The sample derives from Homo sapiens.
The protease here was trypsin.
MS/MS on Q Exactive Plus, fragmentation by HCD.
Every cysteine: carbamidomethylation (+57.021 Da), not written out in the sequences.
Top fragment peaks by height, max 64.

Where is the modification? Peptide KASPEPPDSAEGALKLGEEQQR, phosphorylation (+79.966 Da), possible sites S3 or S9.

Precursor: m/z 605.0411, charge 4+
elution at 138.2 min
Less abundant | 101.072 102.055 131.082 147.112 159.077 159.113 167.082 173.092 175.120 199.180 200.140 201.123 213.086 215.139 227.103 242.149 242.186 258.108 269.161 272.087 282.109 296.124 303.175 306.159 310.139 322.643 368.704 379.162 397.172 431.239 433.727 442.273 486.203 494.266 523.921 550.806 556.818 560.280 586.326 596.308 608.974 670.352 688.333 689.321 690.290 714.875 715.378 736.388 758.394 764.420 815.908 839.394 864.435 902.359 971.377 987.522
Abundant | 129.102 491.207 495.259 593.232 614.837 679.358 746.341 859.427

The location is S3: KAS[Phospho]PEPPDSAEGALKLGEEQQR. Checked against b5 at 593.232, y14^2 at 758.394 and y16^2 at 864.435: S3 fits, no fit for S9.

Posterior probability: 0.99
Peak identities: 175.120 -> y1 +R; 303.175 -> y2 +Q; 431.239 -> y3 +Q; 560.280 -> y4 +E; 689.321 -> y5 +E; 746.341 -> y6 +G; 859.427 -> y7 +L; 987.522 -> y8 +K; 494.266 -> y8^2; 550.806 -> y9^2 +L; 586.326 -> y10^2 +A; 614.837 -> y11^2 +G; 679.358 -> y12^2 +E; 714.875 -> y13^2 +A; 758.394 -> y14^2 +S; 815.908 -> y15^2 +D; 864.435 -> y16^2 +P; 608.974 -> y17^3 +P; 200.140 -> b2 +KA; 593.232 -> b5 +S[Phospho]PE; 690.290 -> b6 +P; 902.359 -> b8 +PD; 670.352 -> y12-18^2; 269.161 -> b3-98; 495.259 -> b5-98; 971.377 -> b9-18; 486.203 -> b9-18^2; 131.082 -> internal SA-28; 159.077 -> internal SA; 213.086 -> internal PD; 227.103 -> internal PE; 242.149 -> internal GAL; 242.186 -> internal LK; 258.108 -> internal EQ; 310.139 -> internal PPD; 397.172 -> internal PPDS; 101.072 -> imm Q; 102.055 -> imm E; 715.378 -> y13^2 13C